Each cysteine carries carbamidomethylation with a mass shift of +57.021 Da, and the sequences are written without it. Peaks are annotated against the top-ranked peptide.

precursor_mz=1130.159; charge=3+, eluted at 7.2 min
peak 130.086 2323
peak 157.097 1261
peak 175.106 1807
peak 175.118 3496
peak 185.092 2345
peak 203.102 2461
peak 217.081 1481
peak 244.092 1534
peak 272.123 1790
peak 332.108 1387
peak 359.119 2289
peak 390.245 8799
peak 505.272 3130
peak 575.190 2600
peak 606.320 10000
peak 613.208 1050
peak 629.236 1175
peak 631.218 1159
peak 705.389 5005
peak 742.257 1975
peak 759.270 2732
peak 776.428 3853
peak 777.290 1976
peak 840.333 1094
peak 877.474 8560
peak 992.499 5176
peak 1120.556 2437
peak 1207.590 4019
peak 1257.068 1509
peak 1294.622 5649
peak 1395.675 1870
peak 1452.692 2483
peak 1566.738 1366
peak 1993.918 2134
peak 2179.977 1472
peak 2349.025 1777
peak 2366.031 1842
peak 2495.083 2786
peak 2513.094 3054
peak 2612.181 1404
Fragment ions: 175.106 is a2; 175.118 is y1; 185.092 is b2-H2O; 203.102 is b2; 217.081 is internal SE; 244.092 is internal NE; 272.123 is b3-H2O; 332.108 is internal SED; 359.119 is internal EDN; 390.245 is y3; 505.272 is y4; 606.320 is y5; 631.218 is b6-NH3; 705.389 is y6; 776.428 is y7; 777.290 is b7; 877.474 is y8; 992.499 is y9; 1120.556 is y10; 1207.590 is y11; 1257.068 is y24^2; 1294.622 is y12; 1395.675 is y13; 1452.692 is y14; 1566.738 is y15; 1993.918 is y19; 2179.977 is y21; 2349.025 is y23-NH3; 2366.031 is y23; 2495.083 is y24-H2O; 2513.094 is y24; 2612.181 is y25
Peptide call: TTSEDNEVFGEADANQNNGTSSQDTAVTDSKR (confident)
Mods: none; Elemental formula: C133H210N42O62; Calculated mass: 3387.4571 Da; Bonds covered: 20 of 31; Measured neutral mass: 3387.455 Da

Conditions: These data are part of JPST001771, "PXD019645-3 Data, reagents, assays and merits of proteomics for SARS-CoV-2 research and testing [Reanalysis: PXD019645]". The protease here was trypsin. The instrument used was Orbitrap Fusion Lumos.